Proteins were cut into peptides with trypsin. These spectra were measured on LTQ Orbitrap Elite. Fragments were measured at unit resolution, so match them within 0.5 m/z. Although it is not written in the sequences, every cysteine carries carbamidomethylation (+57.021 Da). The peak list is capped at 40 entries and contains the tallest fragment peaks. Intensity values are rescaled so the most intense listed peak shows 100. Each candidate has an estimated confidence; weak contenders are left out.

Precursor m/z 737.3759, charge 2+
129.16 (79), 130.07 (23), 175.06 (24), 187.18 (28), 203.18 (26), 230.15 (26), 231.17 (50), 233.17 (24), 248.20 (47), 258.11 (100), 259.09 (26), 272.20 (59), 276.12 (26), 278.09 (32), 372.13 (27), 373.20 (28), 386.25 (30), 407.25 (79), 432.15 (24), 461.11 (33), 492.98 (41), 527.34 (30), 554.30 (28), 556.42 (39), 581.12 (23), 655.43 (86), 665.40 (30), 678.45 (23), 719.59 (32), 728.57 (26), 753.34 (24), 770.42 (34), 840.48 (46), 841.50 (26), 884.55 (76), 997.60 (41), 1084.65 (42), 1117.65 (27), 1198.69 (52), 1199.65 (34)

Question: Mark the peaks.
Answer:
mz,ion
175.06,y(1)
272.20,y(2)
386.25,y(3)
556.42,y(5)
655.43,y(6)
770.42,y(7)
884.55,y(8)
997.60,y(9)
1084.65,y(10)
1198.69,y(11)
276.12,b(2)
258.11,b(2)-H2O
372.13,b(3)-H2O
373.20,b(3)-NH3
248.20,a(2)
728.57,precursor-H2O^2+
1199.65,y(11) isotope

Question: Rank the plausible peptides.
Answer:
  QFNSLNDVGINPR [very high, 99%]

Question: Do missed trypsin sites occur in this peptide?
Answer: No site was missed.

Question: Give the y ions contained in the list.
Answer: y1, y2, y3, y5, y6, y7, y8, y9, y10 and y11.